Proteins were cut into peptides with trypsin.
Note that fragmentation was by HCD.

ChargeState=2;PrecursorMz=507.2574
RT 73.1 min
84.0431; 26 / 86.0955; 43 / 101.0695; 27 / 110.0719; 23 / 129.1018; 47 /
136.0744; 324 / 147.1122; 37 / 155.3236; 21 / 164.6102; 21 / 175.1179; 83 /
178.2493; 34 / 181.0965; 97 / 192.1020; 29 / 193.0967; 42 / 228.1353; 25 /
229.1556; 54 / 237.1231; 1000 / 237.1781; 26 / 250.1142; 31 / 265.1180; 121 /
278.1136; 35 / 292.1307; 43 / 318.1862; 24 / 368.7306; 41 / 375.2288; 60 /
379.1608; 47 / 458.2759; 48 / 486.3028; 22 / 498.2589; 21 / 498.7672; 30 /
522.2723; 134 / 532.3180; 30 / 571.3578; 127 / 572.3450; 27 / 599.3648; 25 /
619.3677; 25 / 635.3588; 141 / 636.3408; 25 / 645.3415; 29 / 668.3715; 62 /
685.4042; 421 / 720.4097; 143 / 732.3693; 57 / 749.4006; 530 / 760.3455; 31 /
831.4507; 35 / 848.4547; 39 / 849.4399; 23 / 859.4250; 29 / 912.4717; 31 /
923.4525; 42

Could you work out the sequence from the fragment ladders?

The neutral mass of the precursor (m/z 507.2574, 2+) is 1012.500 Da.

The y series is read from the C-terminus and starts from water plus a proton (19.018):
y1 175.1179: +156.1001 = R
y3 375.2288: +200.1109 = possibly L/I + S, or T + V
y4 522.2723: +147.0435 = M(+15.99)
y5 635.3588: +113.0865 = L/I
y6 749.4006: +114.0418 = N
y7 912.4717: +163.0711 = Y
From the last y ion to the intact peptide (MH+): 101.04 = T

b ions: N-terminus first, starting mass one proton (1.007):
b2 265.1180: +264.1107 = possibly T + Y
b3 379.1608: +114.0428 = N

Putting the steps together: TYNLM[Oxidation][200.1109 Da]R. This is not a full sequence. Read L as L or I.

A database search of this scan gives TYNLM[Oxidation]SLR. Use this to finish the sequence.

200.1109: SL, 200.116 by calculation
Total: 1012.501 Da calculated, 1012.500 Da from the precursor.

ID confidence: 99%
What each peak is:
175.1179	y1
375.2288	y3
522.2723	y4
635.3588	y5
318.1862	y5^2
749.4006	y6
912.4717	y7
265.1180	b2
379.1608	b3
458.2759	y4-CH4SO
571.3578	y5-CH4SO
685.4042	y6-CH4SO
732.3693	y6-NH3
237.1231	a2
498.2589	parent-H2O^2
228.1353	NL internal
278.1136	YN internal
86.0955	Imm-L/I
136.0744	Imm-Y